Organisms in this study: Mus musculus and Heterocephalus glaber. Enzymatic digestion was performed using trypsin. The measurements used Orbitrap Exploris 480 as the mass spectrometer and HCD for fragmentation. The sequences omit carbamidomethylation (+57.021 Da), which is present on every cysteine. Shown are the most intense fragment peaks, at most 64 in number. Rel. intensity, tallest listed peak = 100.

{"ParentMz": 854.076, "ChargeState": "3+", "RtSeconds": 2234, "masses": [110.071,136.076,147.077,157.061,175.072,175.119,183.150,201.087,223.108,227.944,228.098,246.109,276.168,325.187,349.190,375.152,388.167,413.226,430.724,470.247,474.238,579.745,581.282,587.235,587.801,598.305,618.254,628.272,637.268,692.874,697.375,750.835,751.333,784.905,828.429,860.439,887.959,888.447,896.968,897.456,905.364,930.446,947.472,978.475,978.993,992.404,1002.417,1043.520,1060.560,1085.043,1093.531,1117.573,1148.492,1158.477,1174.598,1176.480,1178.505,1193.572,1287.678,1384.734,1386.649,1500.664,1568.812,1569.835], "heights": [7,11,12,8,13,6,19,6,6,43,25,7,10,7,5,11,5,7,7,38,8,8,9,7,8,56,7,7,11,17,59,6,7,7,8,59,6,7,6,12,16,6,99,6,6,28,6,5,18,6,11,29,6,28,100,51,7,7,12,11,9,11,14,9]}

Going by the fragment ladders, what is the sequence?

The 3+ precursor ion, m/z 854.076, has neutral mass 2559.206 Da.

Series: y; read from: C-terminus; start: water plus a proton (19.018):
y1 175.119: +156.101 = R
y2 276.168: +101.049 = T
y3 413.226: +137.058 = H
y4 470.247: +57.021 = G
y5 598.305: +128.058 = Q
y6 697.375: +99.070 = V
y7 860.439: +163.064 = Y
y8 947.472: +87.033 = S
y9 1060.560: +113.088 = L/I
y10 1117.573: +57.013 = G
y11 1174.598: +57.025 = G
y12 1287.678: +113.080 = L/I
y13 1384.734: +97.056 = P
y15 1568.812: +184.078 = a gap that could be P + S
Interval from the last y ion to the full peptide (MH+): 991.40 = residues not identified by this step

The b series is read from the N-terminus and starts from a proton (1.007):
b2 175.072: +174.065 = a gap consistent with S + S
b3 246.109: +71.037 = A
b4 375.152: +129.043 = E
b 905.364: +530.212 = residues not identified by this step
b 992.404: +87.040 = S
b 1176.480: +184.076 = a gap that could be P + S
b 1500.664: +324.184 = residues not identified by this step

The steps fix [gap 174.065]AE[gap 530.212]S[gap 184.076]PLGGLSYVQGHTR, where a mass stands for residues that they leave open. Each L may be isoleucine.

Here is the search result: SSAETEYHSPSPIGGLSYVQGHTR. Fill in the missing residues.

174.065 = SS (calculated 174.064)
530.212 = TEYH (calculated 530.213)
184.076 = PS (calculated 184.085)
Whole peptide: calculated 2559.199 Da, measured 2559.206.

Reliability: 0.99
Explained peaks: 175.12 (y1); 276.17 (y2); 413.23 (y3); 470.25 (y4); 598.31 (y5); 697.38 (y6); 349.19 (y6^2); 860.44 (y7); 430.72 (y7^2); 947.47 (y8); 474.24 (y8^2); 1060.56 (y9); 1117.57 (y10); 1174.60 (y11); 587.80 (y11^2); 1287.68 (y12); 1384.73 (y13); 692.87 (y13^2); 1568.81 (y15); 784.91 (y15^2); 828.43 (y16^2); 896.97 (y17^2); 1093.53 (y20^2); 175.07 (b2); 246.11 (b3); 375.15 (b4); 905.36 (b8); 992.40 (b9); 1176.48 (b11); 637.27 (b12^2); 1500.66 (b15); 750.84 (b15^2); 581.28 (y5-NH3); 930.45 (y8-NH3); 1043.52 (y9-NH3); 887.96 (y17-H2O^2); 888.45 (y17-NH3^2); 157.06 (b2-H2O); 228.10 (b3-H2O); 587.24 (b6-H2O); 1158.48 (b11-H2O); 579.75 (b11-H2O^2); 628.27 (b12-H2O^2); 147.08 (a2); 1148.49 (a11); 201.09 (internal AE); 325.19 (internal PIGG); 110.07 (imm. H); 136.08 (imm. Y); 751.33 (b15^2 13C)